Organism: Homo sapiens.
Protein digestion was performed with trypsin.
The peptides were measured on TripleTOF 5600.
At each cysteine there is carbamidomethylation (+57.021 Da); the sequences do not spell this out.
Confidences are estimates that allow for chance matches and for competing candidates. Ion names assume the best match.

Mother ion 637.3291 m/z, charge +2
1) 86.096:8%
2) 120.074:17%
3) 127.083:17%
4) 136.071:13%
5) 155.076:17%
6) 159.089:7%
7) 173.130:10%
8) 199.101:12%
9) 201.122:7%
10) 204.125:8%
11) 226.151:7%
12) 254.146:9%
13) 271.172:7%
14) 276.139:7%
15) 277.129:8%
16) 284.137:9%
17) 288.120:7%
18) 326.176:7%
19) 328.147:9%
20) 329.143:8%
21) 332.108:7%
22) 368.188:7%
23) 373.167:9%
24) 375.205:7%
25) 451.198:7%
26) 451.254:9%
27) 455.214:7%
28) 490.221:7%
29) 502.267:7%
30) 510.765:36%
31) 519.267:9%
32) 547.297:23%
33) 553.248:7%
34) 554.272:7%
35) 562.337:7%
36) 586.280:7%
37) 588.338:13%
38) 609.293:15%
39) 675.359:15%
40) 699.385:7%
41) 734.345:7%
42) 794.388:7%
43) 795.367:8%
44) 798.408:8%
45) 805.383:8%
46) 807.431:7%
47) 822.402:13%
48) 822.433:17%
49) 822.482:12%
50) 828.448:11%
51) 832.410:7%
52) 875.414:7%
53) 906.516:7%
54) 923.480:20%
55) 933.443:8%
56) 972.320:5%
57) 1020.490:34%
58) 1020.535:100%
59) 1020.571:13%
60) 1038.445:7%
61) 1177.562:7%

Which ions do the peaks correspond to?
y4 547.297
y5 +Q 675.359
y6 +F 822.433
y7 +T 923.480
y8 +P 1020.535
y8++ 510.765
b3 +GPV 254.146
a3 226.151

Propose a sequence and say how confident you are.
GPVPTFQPFQR, probability 0.99

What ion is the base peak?
m/z 1020.535 corresponds to y8, i.e. the last 8 residues (PTFQPFQR), charge 1+.

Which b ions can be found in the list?
b3.